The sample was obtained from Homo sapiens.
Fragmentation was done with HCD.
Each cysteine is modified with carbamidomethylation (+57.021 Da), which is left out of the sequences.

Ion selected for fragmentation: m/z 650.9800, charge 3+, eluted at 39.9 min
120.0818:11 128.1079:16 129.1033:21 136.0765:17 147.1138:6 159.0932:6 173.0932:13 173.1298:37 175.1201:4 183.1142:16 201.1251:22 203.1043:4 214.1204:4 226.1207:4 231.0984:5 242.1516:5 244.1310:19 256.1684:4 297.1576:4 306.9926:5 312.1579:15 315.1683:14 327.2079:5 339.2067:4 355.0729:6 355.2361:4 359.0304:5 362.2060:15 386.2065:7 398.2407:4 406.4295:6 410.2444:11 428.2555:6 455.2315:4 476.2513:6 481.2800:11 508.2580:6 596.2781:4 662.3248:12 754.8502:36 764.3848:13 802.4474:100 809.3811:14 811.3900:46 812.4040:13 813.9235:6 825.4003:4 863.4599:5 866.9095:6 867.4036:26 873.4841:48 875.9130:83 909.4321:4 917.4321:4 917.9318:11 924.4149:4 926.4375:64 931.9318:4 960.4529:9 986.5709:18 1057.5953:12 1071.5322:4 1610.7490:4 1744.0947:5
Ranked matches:
  VTELGRPDEEYWNSQK (90%)
PTMs: none
Formula: C85H127N23O30
Calculated monoisotopic mass: 1949.9119 Da
Matched intensity: 52%
Precursor neutral mass: 1949.918 Da
Assigned peaks:
120.0818 11 unknown
128.1079 16 unknown
129.1033 21 y(1)-H2O
136.0765 17 imm. Y
147.1138 6 y(1)
159.0932 6 imm. W
173.0932 13 y(3)-NH3(2+)
173.1298 37 a(2)
175.1201 4 unknown
183.1142 16 b(2)-H2O
201.1251 22 b(2)
203.1043 4 internal TE-CO
214.1204 4 unknown
226.1207 4 unknown
231.0984 5 internal TE
242.1516 5 unknown
244.1310 19 unknown
256.1684 4 unknown
297.1576 4 unknown
306.9926 5 unknown
312.1579 15 b(3)-H2O
315.1683 14 unknown
327.2079 5 unknown
339.2067 4 unknown
355.0729 6 unknown
355.2361 4 unknown
359.0304 5 unknown
362.2060 15 y(3)
386.2065 7 unknown
398.2407 4 unknown
406.4295 6 unknown
410.2444 11 unknown
428.2555 6 unknown
455.2315 4 unknown
476.2513 6 y(4)
481.2800 11 unknown
508.2580 6 unknown
596.2781 4 unknown
662.3248 12 y(5)
754.8502 36 y(12)(2+)
764.3848 13 unknown
802.4474 100 unknown
809.3811 14 unknown
811.3900 46 y(13)(2+)
812.4040 13 unknown
813.9235 6 unknown
825.4003 4 y(6)
863.4599 5 unknown
866.9095 6 y(14)-H2O(2+)
867.4036 26 y(14)-NH3(2+)
873.4841 48 unknown
875.9130 83 y(14)(2+)
909.4321 4 unknown
917.4321 4 y(15)-H2O(2+)
917.9318 11 y(15)-NH3(2+)
924.4149 4 unknown
926.4375 64 y(15)(2+)
931.9318 4 unknown
960.4529 9 unknown
986.5709 18 unknown
1057.5953 12 unknown
1071.5322 4 unknown
1610.7490 4 unknown
1744.0947 5 unknown